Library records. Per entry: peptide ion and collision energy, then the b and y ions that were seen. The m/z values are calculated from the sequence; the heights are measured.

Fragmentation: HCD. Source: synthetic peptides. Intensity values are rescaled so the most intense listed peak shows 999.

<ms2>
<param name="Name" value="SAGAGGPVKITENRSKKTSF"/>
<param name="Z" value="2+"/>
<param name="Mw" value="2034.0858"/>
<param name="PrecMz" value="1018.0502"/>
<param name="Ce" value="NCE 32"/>
<peaks>
  <peak mz="216.098" y="300" ion="b3"/>
  <peak mz="482.261" y="400" ion="y4"/>
  <peak mz="597.299" y="200" ion="b8"/>
  <peak mz="777.423" y="300" ion="b16++"/>
  <peak mz="817.965" y="500" ion="y14++"/>
  <peak mz="838.478" y="400" ion="b10"/>
  <peak mz="841.471" y="999" ion="b17++"/>
  <peak mz="846.476" y="500" ion="y15++"/>
  <peak mz="874.986" y="699" ion="y16++"/>
  <peak mz="891.995" y="300" ion="b18++"/>
  <peak mz="910.505" y="200" ion="y17++"/>
  <peak mz="935.511" y="400" ion="b19++"/>
  <peak mz="939.016" y="500" ion="y18++"/>
  <peak mz="939.526" y="500" ion="b11"/>
  <peak mz="967.532" y="400" ion="y8"/>
  <peak mz="1096.575" y="200" ion="y9"/>
  <peak mz="1197.622" y="899" ion="y10"/>
  <peak mz="1310.706" y="899" ion="y11"/>
  <peak mz="1438.801" y="400" ion="y12"/>
  <peak mz="1553.839" y="200" ion="b16"/>
  <peak mz="1634.922" y="200" ion="y14"/>
  <peak mz="1748.965" y="100" ion="y16"/>
</peaks>
</ms2>

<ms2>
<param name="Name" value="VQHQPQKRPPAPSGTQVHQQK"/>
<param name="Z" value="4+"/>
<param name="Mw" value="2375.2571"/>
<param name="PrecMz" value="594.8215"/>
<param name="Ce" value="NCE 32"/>
<peaks>
  <peak mz="228.134" y="500" ion="b2"/>
  <peak mz="270.648" y="276" ion="y4++"/>
  <peak mz="320.182" y="224" ion="y5++"/>
  <peak mz="365.193" y="448" ion="b3"/>
  <peak mz="403.230" y="207" ion="y3"/>
  <peak mz="493.252" y="396" ion="b4"/>
  <peak mz="501.783" y="121" ion="b8++"/>
  <peak mz="537.290" y="207" ion="b15+++"/>
  <peak mz="540.289" y="568" ion="y4"/>
  <peak mz="590.807" y="792" ion="y11++"/>
  <peak mz="628.678" y="999" ion="y17+++"/>
  <peak mz="634.355" y="517" ion="b11++"/>
  <peak mz="639.357" y="379" ion="y5"/>
  <peak mz="701.372" y="224" ion="b19+++"/>
  <peak mz="717.051" y="964" ion="y19+++"/>
  <peak mz="744.058" y="155" ion="b20+++"/>
  <peak mz="754.908" y="396" ion="b14++"/>
  <peak mz="767.416" y="155" ion="y6"/>
  <peak mz="805.432" y="413" ion="b15++"/>
  <peak mz="869.461" y="224" ion="b16++"/>
  <peak mz="918.995" y="258" ion="b17++"/>
  <peak mz="925.485" y="190" ion="y8"/>
  <peak mz="942.514" y="775" ion="y17++"/>
</peaks>
</ms2>

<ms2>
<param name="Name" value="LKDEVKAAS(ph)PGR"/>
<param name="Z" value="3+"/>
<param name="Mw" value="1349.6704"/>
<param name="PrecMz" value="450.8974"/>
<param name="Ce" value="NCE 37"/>
<peaks>
  <peak mz="165.100" y="20" ion="y3++"/>
  <peak mz="175.119" y="220" ion="y1"/>
  <peak mz="232.140" y="50" ion="y2"/>
  <peak mz="242.186" y="60" ion="b2"/>
  <peak mz="329.193" y="999" ion="y3"/>
  <peak mz="357.213" y="50" ion="b3"/>
  <peak mz="383.684" y="110" ion="y7++"/>
  <peak mz="428.250" y="20" ion="b8++"/>
  <peak mz="433.218" y="40" ion="y8++"/>
  <peak mz="486.256" y="20" ion="b4"/>
  <peak mz="496.192" y="40" ion="y4"/>
  <peak mz="555.253" y="60" ion="y10++"/>
  <peak mz="567.229" y="40" ion="y5"/>
  <peak mz="585.324" y="20" ion="b5"/>
  <peak mz="619.300" y="20" ion="y11++"/>
  <peak mz="638.266" y="160" ion="y6"/>
  <peak mz="766.361" y="60" ion="y7"/>
  <peak mz="865.429" y="20" ion="y8"/>
</peaks>
</ms2>

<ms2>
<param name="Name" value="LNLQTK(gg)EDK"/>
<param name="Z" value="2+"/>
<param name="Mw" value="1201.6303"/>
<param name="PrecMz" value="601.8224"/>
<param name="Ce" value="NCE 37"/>
<peaks>
  <peak mz="147.113" y="270" ion="y1"/>
  <peak mz="228.134" y="999" ion="b2"/>
  <peak mz="262.140" y="140" ion="y2"/>
  <peak mz="341.218" y="100" ion="b3"/>
  <peak mz="391.182" y="160" ion="y3"/>
  <peak mz="633.320" y="290" ion="y4"/>
  <peak mz="734.368" y="609" ion="y5"/>
  <peak mz="862.427" y="360" ion="y6"/>
  <peak mz="975.511" y="320" ion="y7"/>
  <peak mz="1089.553" y="190" ion="y8"/>
</peaks>
</ms2>

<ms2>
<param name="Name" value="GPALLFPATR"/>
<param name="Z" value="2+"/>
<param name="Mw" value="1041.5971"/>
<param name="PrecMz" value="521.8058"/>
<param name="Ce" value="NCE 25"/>
<peaks>
  <peak mz="155.081" y="150" ion="b2"/>
  <peak mz="175.119" y="10" ion="y1"/>
  <peak mz="226.119" y="400" ion="b3"/>
  <peak mz="339.203" y="350" ion="b4"/>
  <peak mz="444.257" y="509" ion="y4"/>
  <peak mz="452.287" y="310" ion="b5"/>
  <peak mz="493.295" y="50" ion="y9++"/>
  <peak mz="591.325" y="999" ion="y5"/>
  <peak mz="599.355" y="140" ion="b6"/>
  <peak mz="704.409" y="889" ion="y6"/>
  <peak mz="817.493" y="240" ion="y7"/>
  <peak mz="888.530" y="170" ion="y8"/>
</peaks>
</ms2>

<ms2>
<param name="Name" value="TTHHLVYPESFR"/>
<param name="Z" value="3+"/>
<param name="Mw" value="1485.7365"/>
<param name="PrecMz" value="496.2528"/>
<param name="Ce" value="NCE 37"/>
<peaks>
  <peak mz="175.119" y="240" ion="y1"/>
  <peak mz="203.103" y="20" ion="b2"/>
  <peak mz="239.114" y="30" ion="b4++"/>
  <peak mz="295.656" y="80" ion="b5++"/>
  <peak mz="318.161" y="300" ion="y5++"/>
  <peak mz="322.187" y="50" ion="y2"/>
  <peak mz="340.162" y="130" ion="b3"/>
  <peak mz="345.190" y="40" ion="b6++"/>
  <peak mz="409.219" y="400" ion="y3"/>
  <peak mz="449.227" y="160" ion="y7++"/>
  <peak mz="477.220" y="360" ion="b4"/>
  <peak mz="538.262" y="390" ion="y4"/>
  <peak mz="574.298" y="20" ion="y9++"/>
  <peak mz="590.305" y="420" ion="b5"/>
  <peak mz="635.315" y="999" ion="y5"/>
  <peak mz="689.373" y="180" ion="b6"/>
  <peak mz="798.378" y="170" ion="y6"/>
  <peak mz="852.436" y="20" ion="b7"/>
  <peak mz="897.446" y="50" ion="y7"/>
  <peak mz="1010.531" y="40" ion="y8"/>
</peaks>
</ms2>

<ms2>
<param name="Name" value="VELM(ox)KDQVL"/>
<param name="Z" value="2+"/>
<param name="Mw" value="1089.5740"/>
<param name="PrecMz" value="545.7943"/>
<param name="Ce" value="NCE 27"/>
<peaks>
  <peak mz="132.102" y="380" ion="y1"/>
  <peak mz="229.118" y="999" ion="b2"/>
  <peak mz="231.170" y="220" ion="y2"/>
  <peak mz="342.202" y="120" ion="b3"/>
  <peak mz="375.197" y="120" ion="y6++"/>
  <peak mz="430.713" y="330" ion="b7++"/>
  <peak mz="431.739" y="360" ion="y7++"/>
  <peak mz="480.247" y="160" ion="b8++"/>
  <peak mz="489.238" y="140" ion="b4"/>
  <peak mz="496.260" y="30" ion="y8++"/>
  <peak mz="602.351" y="220" ion="y5"/>
  <peak mz="617.333" y="30" ion="b5"/>
  <peak mz="732.360" y="190" ion="b6"/>
  <peak mz="749.386" y="350" ion="y6"/>
  <peak mz="860.418" y="829" ion="b7"/>
  <peak mz="862.470" y="809" ion="y7"/>
  <peak mz="959.487" y="270" ion="b8"/>
  <peak mz="991.513" y="200" ion="y8"/>
</peaks>
</ms2>

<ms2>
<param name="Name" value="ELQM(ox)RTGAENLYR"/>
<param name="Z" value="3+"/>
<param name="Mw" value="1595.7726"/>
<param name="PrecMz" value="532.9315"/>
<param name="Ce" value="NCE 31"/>
<peaks>
  <peak mz="175.119" y="284" ion="y1"/>
  <peak mz="243.134" y="74" ion="b2"/>
  <peak mz="338.182" y="400" ion="y2"/>
  <peak mz="451.266" y="273" ion="y3"/>
  <peak mz="452.221" y="42" ion="b8++"/>
  <peak mz="540.283" y="505" ion="y9++"/>
  <peak mz="565.309" y="673" ion="y4"/>
  <peak mz="613.801" y="946" ion="y10++"/>
  <peak mz="677.830" y="999" ion="y11++"/>
  <peak mz="694.352" y="463" ion="y5"/>
  <peak mz="734.372" y="95" ion="y12++"/>
  <peak mz="765.389" y="168" ion="y6"/>
  <peak mz="822.410" y="337" ion="y7"/>
  <peak mz="903.435" y="21" ion="b8"/>
  <peak mz="923.458" y="74" ion="y8"/>
</peaks>
</ms2>

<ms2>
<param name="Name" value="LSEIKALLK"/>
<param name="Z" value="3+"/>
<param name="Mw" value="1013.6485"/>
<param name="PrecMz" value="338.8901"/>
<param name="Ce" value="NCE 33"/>
<peaks>
  <peak mz="147.113" y="999" ion="y1"/>
  <peak mz="201.123" y="120" ion="b2"/>
  <peak mz="260.197" y="629" ion="y2"/>
  <peak mz="286.710" y="40" ion="y5++"/>
  <peak mz="330.166" y="150" ion="b3"/>
  <peak mz="343.252" y="120" ion="y6++"/>
  <peak mz="373.281" y="310" ion="y3"/>
  <peak mz="444.318" y="679" ion="y4"/>
  <peak mz="451.289" y="110" ion="y8++"/>
  <peak mz="572.413" y="639" ion="y5"/>
  <peak mz="642.382" y="330" ion="b6"/>
  <peak mz="685.497" y="380" ion="y6"/>
  <peak mz="814.540" y="50" ion="y7"/>
</peaks>
</ms2>

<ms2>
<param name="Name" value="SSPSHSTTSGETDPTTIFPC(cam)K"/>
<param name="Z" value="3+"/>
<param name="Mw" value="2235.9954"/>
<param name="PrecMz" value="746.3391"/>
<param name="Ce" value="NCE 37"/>
<peaks>
  <peak mz="147.113" y="80" ion="y1"/>
  <peak mz="175.071" y="80" ion="b2"/>
  <peak mz="272.124" y="20" ion="b3"/>
  <peak mz="307.143" y="200" ion="y2"/>
  <peak mz="404.196" y="999" ion="y3"/>
  <peak mz="482.252" y="120" ion="y8++"/>
  <peak mz="496.215" y="100" ion="b5"/>
  <peak mz="551.265" y="390" ion="y4"/>
  <peak mz="583.247" y="80" ion="b6"/>
  <peak mz="664.349" y="80" ion="y5"/>
  <peak mz="684.295" y="20" ion="b7"/>
  <peak mz="765.396" y="170" ion="y6"/>
  <peak mz="785.342" y="60" ion="b8"/>
  <peak mz="866.444" y="120" ion="y7"/>
  <peak mz="929.396" y="40" ion="b10"/>
  <peak mz="963.497" y="270" ion="y8"/>
  <peak mz="1058.438" y="80" ion="b11"/>
  <peak mz="1078.524" y="40" ion="y9"/>
  <peak mz="1274.513" y="180" ion="b13"/>
</peaks>
</ms2>

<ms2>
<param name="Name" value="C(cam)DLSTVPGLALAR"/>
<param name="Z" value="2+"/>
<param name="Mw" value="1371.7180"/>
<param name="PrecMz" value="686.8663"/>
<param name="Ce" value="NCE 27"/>
<peaks>
  <peak mz="175.119" y="10" ion="y1"/>
  <peak mz="276.065" y="380" ion="b2"/>
  <peak mz="349.221" y="10" ion="y7++"/>
  <peak mz="359.240" y="20" ion="y3"/>
  <peak mz="389.149" y="140" ion="b3"/>
  <peak mz="430.277" y="20" ion="y4"/>
  <peak mz="476.181" y="40" ion="b4"/>
  <peak mz="577.229" y="10" ion="b5"/>
  <peak mz="600.383" y="20" ion="y6"/>
  <peak mz="676.297" y="30" ion="b6"/>
  <peak mz="697.436" y="999" ion="y7"/>
  <peak mz="796.504" y="140" ion="y8"/>
  <peak mz="897.552" y="200" ion="y9"/>
  <peak mz="984.584" y="320" ion="y10"/>
  <peak mz="1097.668" y="70" ion="y11"/>
</peaks>
</ms2>